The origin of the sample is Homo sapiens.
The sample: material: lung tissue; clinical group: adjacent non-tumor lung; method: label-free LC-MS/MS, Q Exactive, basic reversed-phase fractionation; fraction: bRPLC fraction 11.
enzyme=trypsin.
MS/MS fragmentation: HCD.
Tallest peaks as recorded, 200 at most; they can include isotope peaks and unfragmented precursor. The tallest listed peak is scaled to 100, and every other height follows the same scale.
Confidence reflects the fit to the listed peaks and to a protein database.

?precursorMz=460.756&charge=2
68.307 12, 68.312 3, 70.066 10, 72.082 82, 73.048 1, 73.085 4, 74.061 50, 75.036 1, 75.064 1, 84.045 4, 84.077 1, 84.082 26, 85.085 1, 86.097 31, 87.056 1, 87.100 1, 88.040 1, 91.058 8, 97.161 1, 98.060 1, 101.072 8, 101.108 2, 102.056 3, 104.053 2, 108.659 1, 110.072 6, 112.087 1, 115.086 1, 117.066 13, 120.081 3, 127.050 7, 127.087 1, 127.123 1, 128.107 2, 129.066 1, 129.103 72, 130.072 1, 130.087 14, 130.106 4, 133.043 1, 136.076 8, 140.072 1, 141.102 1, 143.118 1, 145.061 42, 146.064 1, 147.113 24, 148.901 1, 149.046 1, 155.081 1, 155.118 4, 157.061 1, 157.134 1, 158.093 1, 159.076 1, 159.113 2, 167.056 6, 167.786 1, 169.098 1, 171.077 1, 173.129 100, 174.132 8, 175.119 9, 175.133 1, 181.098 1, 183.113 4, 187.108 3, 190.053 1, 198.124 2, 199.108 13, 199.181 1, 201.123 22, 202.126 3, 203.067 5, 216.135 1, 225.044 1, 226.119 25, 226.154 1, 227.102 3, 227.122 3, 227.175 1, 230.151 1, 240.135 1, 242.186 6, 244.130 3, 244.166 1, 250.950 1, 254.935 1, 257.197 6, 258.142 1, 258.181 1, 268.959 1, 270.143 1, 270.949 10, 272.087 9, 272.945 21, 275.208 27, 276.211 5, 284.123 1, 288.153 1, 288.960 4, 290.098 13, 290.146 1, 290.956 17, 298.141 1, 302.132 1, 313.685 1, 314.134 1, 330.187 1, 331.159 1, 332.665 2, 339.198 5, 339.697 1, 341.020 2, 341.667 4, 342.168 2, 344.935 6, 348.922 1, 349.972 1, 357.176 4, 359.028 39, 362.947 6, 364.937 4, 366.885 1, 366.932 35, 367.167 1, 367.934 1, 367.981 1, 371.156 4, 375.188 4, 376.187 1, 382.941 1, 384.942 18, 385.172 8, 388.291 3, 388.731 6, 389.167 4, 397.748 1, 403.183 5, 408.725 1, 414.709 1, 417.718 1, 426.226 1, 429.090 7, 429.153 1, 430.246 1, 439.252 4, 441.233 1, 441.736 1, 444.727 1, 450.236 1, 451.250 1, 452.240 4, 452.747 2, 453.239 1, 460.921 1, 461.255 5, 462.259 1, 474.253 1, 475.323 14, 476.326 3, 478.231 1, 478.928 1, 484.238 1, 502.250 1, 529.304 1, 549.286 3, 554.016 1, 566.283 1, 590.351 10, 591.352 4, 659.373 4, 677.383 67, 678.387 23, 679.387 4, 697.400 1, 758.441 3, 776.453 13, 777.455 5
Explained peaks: 72.08 [imm(V)], 73.09 [imm(V) iso1], 74.06 [imm(T)], 75.06 [imm(T) iso1], 84.08 [imm(K-NH3)], 85.09 [imm(K-NH3) iso1], 86.10 [imm(L/I)], 87.10 [imm(L/I) iso1], 88.04 [imm(D)], 101.11 [imm(K)], 117.07 [a1+], 129.10 [y1-H2O+], 130.09 [y1-NH3+], 130.11 [y1-H2O+ iso1], 145.06 [b1+], 146.06 [b1+ iso1], 147.11 [y1+], 216.14 [a2+], 226.12 [b2-H2O+], 227.12 [b2-H2O+ iso1], 244.13 [b2+], 257.20 [y2-H2O+], 258.18 [y2-NH3+], 272.09 [internal-SDS-H2O], 275.21 [y2+], 276.21 [y2+ iso1], 284.12 [internal-VSD-H2O], 290.10 [internal-SDS], 302.13 [internal-VSD], 330.19 [y6-H2O++], 331.16 [b3+], 339.20 [y6++], 339.70 [y6++ iso1], 388.29 [y3+], 388.73 [y7++], 389.17 [internal-VSDS], 403.18 [internal-SDSI], 452.24 [precursor-NH3++], 475.32 [y4+], 476.33 [y4+ iso1], 590.35 [y5+], 591.35 [y5+ iso1], 659.37 [y6-H2O+], 677.38 [y6+], 678.39 [y6+ iso1], 679.39 [y6+ iso2], 758.44 [y7-H2O+], 776.45 [y7+], 777.46 [y7+ iso1]
Candidates, best first:
1) (+43.01)-TVSDSIKK	99%
Elemental formula: C38H69N11O15; Matched intensity: 54%; From protein: Talin-1 (TLN1, Q9Y490); Protein's organism: Homo sapiens; Precursor neutral mass: 919.497 Da; Residues the ladder does not order: none